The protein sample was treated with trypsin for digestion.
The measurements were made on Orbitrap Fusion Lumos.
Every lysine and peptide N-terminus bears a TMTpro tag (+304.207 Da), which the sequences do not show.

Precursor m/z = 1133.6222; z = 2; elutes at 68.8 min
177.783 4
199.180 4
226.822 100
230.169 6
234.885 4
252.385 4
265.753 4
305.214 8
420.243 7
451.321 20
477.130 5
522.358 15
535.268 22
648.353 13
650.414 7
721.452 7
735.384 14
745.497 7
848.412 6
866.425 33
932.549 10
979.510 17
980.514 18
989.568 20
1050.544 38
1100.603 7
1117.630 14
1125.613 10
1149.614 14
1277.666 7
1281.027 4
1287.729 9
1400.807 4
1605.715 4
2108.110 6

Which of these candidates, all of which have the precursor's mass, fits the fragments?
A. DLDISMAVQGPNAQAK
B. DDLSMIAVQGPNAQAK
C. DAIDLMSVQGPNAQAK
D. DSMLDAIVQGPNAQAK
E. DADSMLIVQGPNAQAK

B

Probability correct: 99%
Annotated peaks: intact tag (305.214); b(1) (420.243); y(1) (451.321); y(2) (522.358); b(2) (535.268); b(3) (648.353); y(3) (650.414); y(4) (721.452); b(4) (735.384); b(5)-H2O (848.412); b(5) (866.425); y(6) (932.549); b(6) (979.510); b(6) isotope (980.514); y(7) (989.568); b(7) (1050.544); y(8)-NH3 (1100.603); y(8) (1117.630); b(8) (1149.614); b(9) (1277.666); y(10) (1287.729); y(11) (1400.807)